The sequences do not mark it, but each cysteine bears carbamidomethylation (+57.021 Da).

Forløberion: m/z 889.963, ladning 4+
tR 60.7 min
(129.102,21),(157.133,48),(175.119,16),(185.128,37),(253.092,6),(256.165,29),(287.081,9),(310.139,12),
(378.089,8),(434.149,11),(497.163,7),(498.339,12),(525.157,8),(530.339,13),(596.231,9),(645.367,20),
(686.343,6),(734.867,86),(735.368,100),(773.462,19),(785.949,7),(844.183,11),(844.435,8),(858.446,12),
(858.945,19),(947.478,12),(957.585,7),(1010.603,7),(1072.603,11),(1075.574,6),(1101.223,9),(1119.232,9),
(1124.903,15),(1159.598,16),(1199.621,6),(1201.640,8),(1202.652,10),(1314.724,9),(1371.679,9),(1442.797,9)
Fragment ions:
157.133,a2
175.119,y1
185.128,b2
256.165,b3
530.339,y4
645.367,y5
773.462,y6
785.949,y13²⁺
957.585,y8
1072.603,y9
1101.223,y27³⁺
1124.903,y28³⁺
1201.640,y10
1202.652,y10 iso1
1314.724,y11
1442.797,y12
Candidate: ALALECERVKEDSDEQIKQLEDALKDVQKR - highly likely, 90%
Share of listed intensity explained: 40%
Protein match: Uveal autoantigen with coiled-coil domains and ankyrin repeats (UACA, Q9BZF9)
Protein positions: 476-505
Taxon: Homo sapiens
Neutral mass: 3555.823 Da
Stretches of unproven order: A1-L2, L4-I17, A23-L24, V27-K29

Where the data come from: Sample organism: Homo sapiens. Recorded for this sample: clinical group: histologically normal; time: fetal; material: ovary; extract: basic reversed-phase peptide fractionation; method: basic reversed-phase fractionation, LTQ Orbitrap Elite; fraction: 12. Digested with trypsin. MS/MS fragmentation: HCD.